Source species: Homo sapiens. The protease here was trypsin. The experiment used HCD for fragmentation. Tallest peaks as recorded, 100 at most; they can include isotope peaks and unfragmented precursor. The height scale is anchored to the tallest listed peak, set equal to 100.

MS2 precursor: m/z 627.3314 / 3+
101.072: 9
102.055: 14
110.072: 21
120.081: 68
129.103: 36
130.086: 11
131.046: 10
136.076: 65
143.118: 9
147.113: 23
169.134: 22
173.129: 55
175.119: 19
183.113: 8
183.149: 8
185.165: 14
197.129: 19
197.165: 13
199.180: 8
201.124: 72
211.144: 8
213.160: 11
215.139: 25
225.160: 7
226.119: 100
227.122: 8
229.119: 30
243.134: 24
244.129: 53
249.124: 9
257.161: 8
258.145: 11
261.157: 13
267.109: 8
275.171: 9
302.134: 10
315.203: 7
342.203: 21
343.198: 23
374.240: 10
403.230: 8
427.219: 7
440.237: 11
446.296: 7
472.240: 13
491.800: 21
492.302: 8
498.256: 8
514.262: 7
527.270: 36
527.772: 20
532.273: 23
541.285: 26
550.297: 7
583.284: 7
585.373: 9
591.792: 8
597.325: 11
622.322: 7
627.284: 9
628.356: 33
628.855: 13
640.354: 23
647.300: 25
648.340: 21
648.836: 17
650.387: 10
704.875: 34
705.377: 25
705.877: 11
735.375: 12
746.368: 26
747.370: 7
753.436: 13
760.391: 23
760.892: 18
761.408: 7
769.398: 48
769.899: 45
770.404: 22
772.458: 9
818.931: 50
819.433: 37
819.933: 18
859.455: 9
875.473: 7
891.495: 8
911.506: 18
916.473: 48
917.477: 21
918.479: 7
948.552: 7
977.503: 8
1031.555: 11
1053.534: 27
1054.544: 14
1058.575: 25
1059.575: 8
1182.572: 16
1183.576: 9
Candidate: [Carbamyl]-SLVEIIEHGLVDEQQK
ID confidence: 99%
Formula: C81H134N22O29 | Monoisotopic mass: 1878.9687 Da | Source protein: Splicing factor 3B subunit 1 (SF3B1, O75533) | Taxon: Homo sapiens | Stretches of unproven order: none
Peaks accounted for: 101.072 imm(Q), 102.055 imm(E), 110.072 imm(H), 129.103 y1-H2O, 130.086 y1-NH3, 131.046 b1, 147.113 y1, 185.165 int. LV-CO, 201.124 int. VE-CO, 213.160 int. LV, 215.139 int. EI-CO, 226.119 b2-H2O, 227.122 b2-H2O+i, 229.119 int. VE, 243.134 int. EI, 244.129 b2, 257.161 y2-H2O, 258.145 y2-NH3, 267.109 int. EH, 275.171 y2, 315.203 a3, 342.203 int. LVE, 343.198 b3, 403.230 y3, 472.240 b4, 514.262 y4-H2O, 527.270 y9(2+), 527.772 y9(2+)+i, 532.273 y4, 583.284 y10-NH3(2+), 591.792 y10(2+), 647.300 y5, 648.340 y11(2+), 648.836 y11(2+)+i, 704.875 y12(2+), 705.377 y12(2+)+i, 705.877 y12(2+)+2i, 746.368 y6, 747.370 y6+i, 760.391 y13-H2O(2+), 760.892 y13-H2O(2+)+i, 769.398 y13(2+), 769.899 y13(2+)+i, 770.404 y13(2+)+2i, 818.931 y14(2+), 819.433 y14(2+)+i, 819.933 y14(2+)+2i, 859.455 y7, 875.473 y15(2+), 916.473 y8, 917.477 y8+i, 918.479 y8+2i, 1053.534 y9, 1054.544 y9+i, 1182.572 y10, 1183.576 y10+i